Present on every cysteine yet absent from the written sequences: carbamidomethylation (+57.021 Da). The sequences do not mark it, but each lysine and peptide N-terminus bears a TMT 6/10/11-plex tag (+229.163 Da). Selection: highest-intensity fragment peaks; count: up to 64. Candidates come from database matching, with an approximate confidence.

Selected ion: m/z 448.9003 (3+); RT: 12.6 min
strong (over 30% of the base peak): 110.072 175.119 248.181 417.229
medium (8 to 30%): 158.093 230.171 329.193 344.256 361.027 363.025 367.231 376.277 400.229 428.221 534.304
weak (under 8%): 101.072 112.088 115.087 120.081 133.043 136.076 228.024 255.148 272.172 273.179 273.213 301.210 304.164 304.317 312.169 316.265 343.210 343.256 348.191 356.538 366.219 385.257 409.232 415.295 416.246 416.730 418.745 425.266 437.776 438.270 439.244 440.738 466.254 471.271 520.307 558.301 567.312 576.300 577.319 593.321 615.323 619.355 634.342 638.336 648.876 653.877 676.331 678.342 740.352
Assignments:
110.072 imm H
112.088 imm R-NH3
120.081 imm F
158.093 y1-NH3
175.119 y1
230.171 tag ion
273.213 a1
301.210 b1
466.254 y4
577.319 b3
634.342 b4
Call: AFEGTGSPHGR
Assignment confidence: weak, 60%
Other contenders: AGAGEWSQGPR, very weak, 10%

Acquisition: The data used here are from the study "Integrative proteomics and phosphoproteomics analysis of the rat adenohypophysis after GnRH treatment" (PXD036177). The sample was taken from Rattus norvegicus. Sample conditions: material: adenohypophysis; multiplexed conditions: negative control and GnRH (gonadorelin) treated. Peptides were produced with trypsin as the protease. Tandem mass spectra were obtained on Q Exactive HF by means of HCD fragmentation.